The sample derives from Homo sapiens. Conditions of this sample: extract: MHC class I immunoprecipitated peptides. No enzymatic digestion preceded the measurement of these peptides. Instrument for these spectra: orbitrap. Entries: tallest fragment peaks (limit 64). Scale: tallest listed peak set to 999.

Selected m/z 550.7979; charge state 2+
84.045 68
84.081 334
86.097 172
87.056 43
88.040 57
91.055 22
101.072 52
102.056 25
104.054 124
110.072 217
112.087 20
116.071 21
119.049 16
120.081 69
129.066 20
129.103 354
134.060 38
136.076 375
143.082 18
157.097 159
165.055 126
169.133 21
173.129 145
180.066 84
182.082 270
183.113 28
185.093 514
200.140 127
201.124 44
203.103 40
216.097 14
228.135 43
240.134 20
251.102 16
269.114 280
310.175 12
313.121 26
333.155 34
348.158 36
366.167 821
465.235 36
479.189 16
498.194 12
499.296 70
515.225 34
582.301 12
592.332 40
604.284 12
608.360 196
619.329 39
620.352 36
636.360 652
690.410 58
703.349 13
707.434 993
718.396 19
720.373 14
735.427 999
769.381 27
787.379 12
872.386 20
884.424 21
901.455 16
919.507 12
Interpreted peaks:
  182.082 y1 +Y
  269.114 y2 +S
  366.167 y3 +P
  465.235 y4 +V
  703.349 y6 +TH
  499.296 b4
  636.360 b5 +H
  735.427 b6 +V
  919.507 b8 +PS
  251.102 y2-18
  348.158 y3-18
  619.329 b5-17
  718.396 b6-17
  608.360 a5
  707.434 a6
  157.097 internal PS-28
  185.093 internal PS
  84.045 Imm-Q-17
  86.097 Imm-L/I
  101.072 Imm-Q
  110.072 Imm-H
  112.087 Imm-R-17
  136.076 Imm-Y
Sequence: RIQTHVPSY - 0.99
Modified residues: none
Molecular formula: C49H77N15O14
Explained intensity: 73%
Cleavages seen: 6 of 8
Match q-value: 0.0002
Taxon: Homo sapiens
Observed mass: 1099.581 Da